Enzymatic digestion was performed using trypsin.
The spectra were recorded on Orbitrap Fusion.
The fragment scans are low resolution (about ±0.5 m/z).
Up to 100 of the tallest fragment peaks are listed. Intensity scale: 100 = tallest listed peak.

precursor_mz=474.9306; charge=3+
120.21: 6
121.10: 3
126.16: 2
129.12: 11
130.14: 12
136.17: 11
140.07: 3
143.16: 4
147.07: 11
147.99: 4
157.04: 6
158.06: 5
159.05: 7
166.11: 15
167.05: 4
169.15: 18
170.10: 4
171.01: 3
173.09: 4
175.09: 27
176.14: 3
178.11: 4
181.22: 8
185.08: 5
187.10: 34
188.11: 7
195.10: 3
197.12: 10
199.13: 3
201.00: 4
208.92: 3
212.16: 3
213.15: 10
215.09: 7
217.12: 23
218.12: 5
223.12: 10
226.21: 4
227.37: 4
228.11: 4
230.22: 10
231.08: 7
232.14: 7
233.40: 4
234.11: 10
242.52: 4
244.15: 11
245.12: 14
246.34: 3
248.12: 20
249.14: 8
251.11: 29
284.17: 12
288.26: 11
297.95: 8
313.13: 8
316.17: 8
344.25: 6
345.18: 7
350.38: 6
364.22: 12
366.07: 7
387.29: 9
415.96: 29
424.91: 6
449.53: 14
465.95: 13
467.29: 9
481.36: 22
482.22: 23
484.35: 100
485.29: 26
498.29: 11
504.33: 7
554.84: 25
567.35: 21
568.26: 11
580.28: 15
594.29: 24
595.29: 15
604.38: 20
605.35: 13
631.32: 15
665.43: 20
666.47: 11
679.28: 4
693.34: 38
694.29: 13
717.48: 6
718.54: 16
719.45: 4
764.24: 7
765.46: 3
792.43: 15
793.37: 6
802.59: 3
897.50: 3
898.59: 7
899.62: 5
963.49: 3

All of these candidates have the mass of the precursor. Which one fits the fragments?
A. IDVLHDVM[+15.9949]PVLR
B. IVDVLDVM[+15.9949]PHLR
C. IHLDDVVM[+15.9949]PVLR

C = IHLDDVVM[+15.9949]PVLR. Ion types: b and y; matched: 11 for A, 7 for B and 16 for C.

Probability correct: 0.99
Fragment assignments: 175.09 y1; 223.12 a2; 251.11 b2; 288.26 y2; 316.17 y5++; 364.22 b3; 387.29 y3; 467.29 y4-NH3; 484.35 y4; 485.29 y4 isotope; 594.29 b5; 631.32 y5; 693.34 b6; 694.29 b6 isotope; 792.43 b7; 793.37 b7 isotope